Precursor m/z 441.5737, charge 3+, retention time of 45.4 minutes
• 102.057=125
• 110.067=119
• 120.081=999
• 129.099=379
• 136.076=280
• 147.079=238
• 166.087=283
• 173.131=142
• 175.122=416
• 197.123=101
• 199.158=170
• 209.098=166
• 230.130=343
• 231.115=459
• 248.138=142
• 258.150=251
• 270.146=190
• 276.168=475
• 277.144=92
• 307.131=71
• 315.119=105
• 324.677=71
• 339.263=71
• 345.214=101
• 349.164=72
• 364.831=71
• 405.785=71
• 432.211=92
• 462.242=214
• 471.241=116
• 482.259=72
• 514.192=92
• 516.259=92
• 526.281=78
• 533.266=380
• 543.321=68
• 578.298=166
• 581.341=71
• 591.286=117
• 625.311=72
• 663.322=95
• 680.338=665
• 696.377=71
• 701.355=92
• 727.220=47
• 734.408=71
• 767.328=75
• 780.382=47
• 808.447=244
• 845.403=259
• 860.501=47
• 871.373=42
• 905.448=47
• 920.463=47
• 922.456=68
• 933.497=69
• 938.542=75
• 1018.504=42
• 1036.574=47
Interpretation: SSLLNKFAGETR - high
Mods: none
Monoisotopic mass: 1321.6990 Da
Error: +0.2 ppm
Matched intensity: 39%
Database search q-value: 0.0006
Source protein: GTPase Der (der, Q8NQK6)
Protein positions: 267-278
Measured neutral mass: 1321.699 Da
Stretches of unproven order: S1-L4, A8-E10
Identified fragments: 120.081 [imm. F], 147.079 [a2], 175.122 [y1], 270.146 [b3-H2O], 276.168 [y2], 533.266 [y5], 663.322 [y6-NH3], 680.338 [y6], 808.447 [y7], 905.448 [y8-NH3], 922.456 [y8]

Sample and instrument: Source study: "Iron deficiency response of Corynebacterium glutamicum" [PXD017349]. Material from Corynebacterium glutamicum ATCC 13032 was analysed. Sample details: strain: ATCC 13032; genotype: wild type; material: cells; medium: glucose minimal medium; time: late exponential phase; treatment: regular iron; dose: 36 µM iron. The peptides come from proteins digested with trypsin. Instrument: TripleTOF 6600.